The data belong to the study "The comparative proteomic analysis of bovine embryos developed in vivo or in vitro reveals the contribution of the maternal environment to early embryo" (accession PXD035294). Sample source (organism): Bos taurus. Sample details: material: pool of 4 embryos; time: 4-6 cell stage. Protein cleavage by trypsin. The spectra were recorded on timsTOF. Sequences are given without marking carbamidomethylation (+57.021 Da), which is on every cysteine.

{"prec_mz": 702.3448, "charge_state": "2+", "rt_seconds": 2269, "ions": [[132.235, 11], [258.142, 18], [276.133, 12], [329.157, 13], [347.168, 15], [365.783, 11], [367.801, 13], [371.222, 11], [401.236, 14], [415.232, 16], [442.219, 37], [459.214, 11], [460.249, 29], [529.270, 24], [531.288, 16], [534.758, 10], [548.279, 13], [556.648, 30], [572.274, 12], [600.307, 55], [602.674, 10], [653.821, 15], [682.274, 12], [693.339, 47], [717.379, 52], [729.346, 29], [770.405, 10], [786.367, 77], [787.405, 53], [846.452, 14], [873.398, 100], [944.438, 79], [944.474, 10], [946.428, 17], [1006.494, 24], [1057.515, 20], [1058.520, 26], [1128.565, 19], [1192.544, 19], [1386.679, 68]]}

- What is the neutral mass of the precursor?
  The expression (m/z − 1.00728) × 2 evaluates to 1402.675 Da.

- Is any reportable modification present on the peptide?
  No reportable modification.

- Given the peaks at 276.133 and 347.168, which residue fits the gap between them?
  A gap of 71.035 fits alanine (A), residue mass 71.037.

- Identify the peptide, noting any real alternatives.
  QFALASGEAPGEAR
Match probability: 99%

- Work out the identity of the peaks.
  529.270 [y5+], 600.307 [y6+], 729.346 [y7+], 786.367 [y8+], 873.398 [y9+], 944.438 [y10+], 1057.515 [y11+], 1128.565 [y12+], 276.133 [b2+], 347.168 [b3+], 460.249 [b4+], 531.288 [b5+], 329.157 [b3-H2O+], 693.339 [prec-H2O++], 1058.520 [y11+ isotope]

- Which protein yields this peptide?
  Cysteine--tRNA ligase, mitochondrial (CARS2, Q2KIF8), residues 491 to 504.

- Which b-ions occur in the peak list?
  b2, b3, b4 and b5.

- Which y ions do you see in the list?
  y5, y6, y7, y8, y9, y10, y11 and y12.

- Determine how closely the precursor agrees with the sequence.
  Calculated m/z: 702.3493; error: -6.4 ppm.